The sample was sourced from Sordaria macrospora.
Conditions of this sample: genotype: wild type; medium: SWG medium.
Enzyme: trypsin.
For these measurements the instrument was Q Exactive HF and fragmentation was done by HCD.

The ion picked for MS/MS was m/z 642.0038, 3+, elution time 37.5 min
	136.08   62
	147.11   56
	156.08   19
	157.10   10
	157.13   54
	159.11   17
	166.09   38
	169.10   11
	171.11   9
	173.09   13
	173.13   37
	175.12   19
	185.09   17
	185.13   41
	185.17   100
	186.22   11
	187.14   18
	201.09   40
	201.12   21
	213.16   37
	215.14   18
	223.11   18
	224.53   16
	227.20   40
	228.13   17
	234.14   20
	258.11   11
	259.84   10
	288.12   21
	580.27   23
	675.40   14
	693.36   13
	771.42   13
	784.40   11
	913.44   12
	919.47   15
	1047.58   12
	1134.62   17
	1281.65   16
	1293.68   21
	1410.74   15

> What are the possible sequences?
IADTIEFSKEDTTNLVK (secure)

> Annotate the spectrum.
y1+ +K 147.11, y6+ 675.40, y8+ +ED 919.47, y9+ +K 1047.58, y10+ +S 1134.62, y11+ +F 1281.65, y12+ +E 1410.74, b2+ +IA 185.13, a2+ 157.13, internal-ADT 288.12

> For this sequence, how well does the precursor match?
Compared with the calculated m/z (642.0018), the error amounts to +3.1 ppm.

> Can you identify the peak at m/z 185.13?
The ion b2+ gives the peak at m/z 185.13; it corresponds to the first 2 residues (IA), charge 1+.

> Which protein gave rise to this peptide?
T-complex protein 1 subunit epsilon (SMACR_06155, A0A8S8ZFU0), residues 156 to 172.